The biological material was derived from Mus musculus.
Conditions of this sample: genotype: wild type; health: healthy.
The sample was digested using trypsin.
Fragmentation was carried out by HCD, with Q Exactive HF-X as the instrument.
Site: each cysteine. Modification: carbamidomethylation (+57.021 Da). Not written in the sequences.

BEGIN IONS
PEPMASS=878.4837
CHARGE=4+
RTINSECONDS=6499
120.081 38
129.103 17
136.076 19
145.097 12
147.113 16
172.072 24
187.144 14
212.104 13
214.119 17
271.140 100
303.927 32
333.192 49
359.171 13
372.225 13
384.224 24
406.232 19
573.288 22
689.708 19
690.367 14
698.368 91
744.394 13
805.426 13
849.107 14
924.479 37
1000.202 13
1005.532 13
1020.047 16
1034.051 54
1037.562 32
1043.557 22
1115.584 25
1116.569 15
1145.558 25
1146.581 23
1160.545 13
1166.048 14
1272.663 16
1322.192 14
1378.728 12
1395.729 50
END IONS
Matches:
1. NGVILSK(carb)LVNSLYPEGSKPVKVPENPPSMVFK (confidence 0.35)
2. another sequence or form (confidence 0.65)
Fragment matches:
147.113  y1
805.426  y7
1145.558  y10
573.288  y10^2
1034.051  y19^2
689.708  y19^3
1115.584  y20^2
1272.663  y23^2
1322.192  y24^2
1378.728  y25^2
1005.532  y27^3
172.072  b2
271.140  b3
384.224  b4
129.103  y1-H2O
690.367  y6-H2O
212.104  NP internal
214.119  VN internal
372.225  LSK(carb) internal
120.081  imm F
136.076  imm Y